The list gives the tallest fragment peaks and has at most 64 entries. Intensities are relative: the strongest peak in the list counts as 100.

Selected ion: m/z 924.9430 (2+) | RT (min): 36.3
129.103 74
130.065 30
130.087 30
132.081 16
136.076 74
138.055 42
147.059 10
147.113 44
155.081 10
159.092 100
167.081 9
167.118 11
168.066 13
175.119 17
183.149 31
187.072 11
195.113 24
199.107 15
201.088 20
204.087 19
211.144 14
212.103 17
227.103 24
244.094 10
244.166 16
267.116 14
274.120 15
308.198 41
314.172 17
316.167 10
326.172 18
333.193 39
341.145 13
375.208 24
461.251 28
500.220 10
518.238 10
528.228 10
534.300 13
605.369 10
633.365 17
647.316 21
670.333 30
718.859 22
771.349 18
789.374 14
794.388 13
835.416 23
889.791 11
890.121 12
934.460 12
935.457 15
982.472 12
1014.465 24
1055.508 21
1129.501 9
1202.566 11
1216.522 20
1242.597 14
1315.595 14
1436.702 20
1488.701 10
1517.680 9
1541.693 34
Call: PPLPEVSDGYFGEGAWK
Match confidence: very strong
Modifications: none; Elemental formula: C87H121N19O26; Share of listed intensity explained: 63%; Backbone bonds with an ion: 11 of 16; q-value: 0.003; Precursor neutral mass: 1847.871 Da; Termini: one end was not made by the enzyme
Peak assignments:
129.103 y1-H2O
130.087 y1-NH3
136.076 imm Y
147.113 y1
159.092 imm W
167.118 a2
183.149 int(PL-CO)
187.072 int(GE)
195.113 b2
199.107 int(PE-CO)
211.144 int(PL)
227.103 int(PE)
244.094 int(GEG)
308.198 b3
316.167 y2-NH3
326.172 int(PEV)
333.193 y2
461.251 y4
528.228 int(PEVSD)
534.300 b5
605.369 a6
633.365 b6
647.316 y6
771.349 y14++
794.388 y7
835.416 b8
1014.465 y9
1055.508 b10
1129.501 y10
1202.566 b11
1216.522 y11
1315.595 y12
1541.693 y14

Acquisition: Material from Trichuris suis was analysed. Digested with trypsin. Instrument: Q Exactive.